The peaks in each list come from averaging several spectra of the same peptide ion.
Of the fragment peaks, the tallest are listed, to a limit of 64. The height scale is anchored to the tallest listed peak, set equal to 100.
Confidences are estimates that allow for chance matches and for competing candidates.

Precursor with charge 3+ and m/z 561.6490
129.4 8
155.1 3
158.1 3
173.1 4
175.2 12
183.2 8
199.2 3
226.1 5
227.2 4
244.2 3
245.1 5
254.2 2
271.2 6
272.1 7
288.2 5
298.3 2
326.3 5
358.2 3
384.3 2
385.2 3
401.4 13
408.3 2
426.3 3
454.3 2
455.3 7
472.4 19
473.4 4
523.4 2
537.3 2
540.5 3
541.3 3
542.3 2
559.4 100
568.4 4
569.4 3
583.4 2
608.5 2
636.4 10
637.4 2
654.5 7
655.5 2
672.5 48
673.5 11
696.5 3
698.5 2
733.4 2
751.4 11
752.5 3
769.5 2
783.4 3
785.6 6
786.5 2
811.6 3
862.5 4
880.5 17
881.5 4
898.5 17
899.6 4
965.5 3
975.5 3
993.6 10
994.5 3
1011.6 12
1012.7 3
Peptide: EADKPIDELLSALLR, very high, 99%
Modified residues: none | Molecular formula: C74H127N19O25 | Monoisotopic mass: 1681.9251 Da | Intensity explained: 69% | Bond coverage: 9 of 14 | Order not fixed by the main ion series: E1-P5, I6-D7
Interpreted peaks:
y1	175.2
y3	401.4
y4	472.4
y5	559.4
y6	672.5
y7	785.6
b5	541.3
b7	769.5
b7 2+	385.2
b8	898.5
b9	1011.6
b13 2+	698.5
y1-NH3	158.1
b2-H2O	183.2
b6-H2O	636.4
b7-H2O	751.4
b8-H2O	880.5
b9-H2O	993.6
y4 isotope	473.4
y6 isotope	673.5
y7 isotope	786.5
b8-H2O isotope	881.5
b8 isotope	899.6

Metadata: Origin (species): Zea mays. The fragmentation method was HCD. Low-resolution MS/MS; allow 0.5 m/z on fragment masses.